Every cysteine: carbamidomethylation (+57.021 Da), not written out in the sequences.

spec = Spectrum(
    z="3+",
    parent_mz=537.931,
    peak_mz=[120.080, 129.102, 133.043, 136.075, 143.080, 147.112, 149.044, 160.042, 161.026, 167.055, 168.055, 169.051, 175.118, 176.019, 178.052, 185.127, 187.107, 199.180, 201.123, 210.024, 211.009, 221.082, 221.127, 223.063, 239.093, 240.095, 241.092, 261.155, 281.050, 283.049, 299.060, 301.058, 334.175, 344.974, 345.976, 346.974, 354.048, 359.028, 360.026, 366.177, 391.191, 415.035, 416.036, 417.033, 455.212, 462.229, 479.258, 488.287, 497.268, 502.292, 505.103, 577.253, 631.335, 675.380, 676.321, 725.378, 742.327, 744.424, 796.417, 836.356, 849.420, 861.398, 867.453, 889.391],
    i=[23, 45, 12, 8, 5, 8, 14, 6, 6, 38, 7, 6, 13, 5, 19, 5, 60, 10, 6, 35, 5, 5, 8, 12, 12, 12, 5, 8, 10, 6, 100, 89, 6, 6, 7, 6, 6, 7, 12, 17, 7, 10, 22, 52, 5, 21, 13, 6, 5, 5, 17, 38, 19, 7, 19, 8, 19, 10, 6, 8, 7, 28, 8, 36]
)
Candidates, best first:
1) DLHLPVTCVDASER: 90%
Modified residues: only the fixed ones
Formula: C67H110N20O24S
Calculated monoisotopic mass: 1610.7723 Da
Cleavages seen: 9 of 13
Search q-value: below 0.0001
Marked peaks: y5 at 577.253; y4 at 462.229; y6 at 676.321; b3 at 366.177; b4 at 479.258; y1 at 175.118; C(cam) immonium at 133.043; y7 at 836.356; b6 at 675.380; y3 at 391.191; a2 at 201.123

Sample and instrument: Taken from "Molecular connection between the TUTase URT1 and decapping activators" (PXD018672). The sample material stems from Arabidopsis thaliana. Digestion of the proteins employed trypsin.